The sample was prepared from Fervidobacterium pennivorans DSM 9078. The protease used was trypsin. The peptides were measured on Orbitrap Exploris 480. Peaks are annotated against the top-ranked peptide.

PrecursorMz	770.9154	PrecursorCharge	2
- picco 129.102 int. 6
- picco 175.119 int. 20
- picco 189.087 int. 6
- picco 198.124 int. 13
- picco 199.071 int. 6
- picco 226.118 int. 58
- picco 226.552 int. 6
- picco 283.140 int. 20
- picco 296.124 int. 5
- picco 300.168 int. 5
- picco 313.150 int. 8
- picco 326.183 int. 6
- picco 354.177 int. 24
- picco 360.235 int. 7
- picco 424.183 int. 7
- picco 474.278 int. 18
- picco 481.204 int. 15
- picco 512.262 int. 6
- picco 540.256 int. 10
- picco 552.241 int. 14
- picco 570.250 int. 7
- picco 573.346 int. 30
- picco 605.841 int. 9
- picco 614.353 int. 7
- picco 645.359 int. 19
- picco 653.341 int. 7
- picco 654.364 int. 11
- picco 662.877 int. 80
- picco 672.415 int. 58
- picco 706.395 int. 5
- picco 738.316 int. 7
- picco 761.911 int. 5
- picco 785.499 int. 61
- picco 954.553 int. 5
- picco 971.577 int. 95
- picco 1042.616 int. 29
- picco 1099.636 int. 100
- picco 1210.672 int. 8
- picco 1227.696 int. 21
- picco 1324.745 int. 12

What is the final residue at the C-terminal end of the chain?
The residue is arginine (R).

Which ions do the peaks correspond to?
175.119 is y1 | 189.087 is a2 | 198.124 is PQ-CO internal | 199.071 is b2-H2O | 226.118 is PQ internal | 283.140 is PQG internal | 296.124 is b3-H2O | 300.168 is WI internal | 313.150 is SPQ internal | 354.177 is PQGA internal | 360.235 is y3 | 424.183 is b4-H2O | 474.278 is y4 | 481.204 is b5-H2O | 540.256 is PQGAW internal | 552.241 is b6-H2O | 570.250 is b6 | 573.346 is y5 | 605.841 is y11-NH3(2+) | 614.353 is y11(2+) | 653.341 is PQGAWI internal | 654.364 is y12-NH3(2+) | 662.877 is y12(2+) | 672.415 is y6 | 706.395 is y13(2+) | 738.316 is b7-H2O | 761.911 is parent-H2O(2+) | 785.499 is y7 | 954.553 is y8-NH3 | 971.577 is y8 | 1042.616 is y9 | 1099.636 is y10 | 1210.672 is y11-NH3 | 1227.696 is y11 | 1324.745 is y12

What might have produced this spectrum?
ESPQGAWIVVNGKR (secure)

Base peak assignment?
You are looking at y10 at m/z 1099.636, which corresponds to the last 10 residues (GAWIVVNGKR), charge 1+.

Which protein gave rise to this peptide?
8-amino-7-ketopelargonate synthase (Ferpe_1636, H9UDV1), residues 27 to 40.

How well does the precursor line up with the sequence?
m/z calculated: 770.9152. Resulting error: +0.3 ppm.

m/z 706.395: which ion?
At m/z 706.395: y13(2+), corresponding to the last 13 residues (SPQGAWIVVNGKR), charge 2+.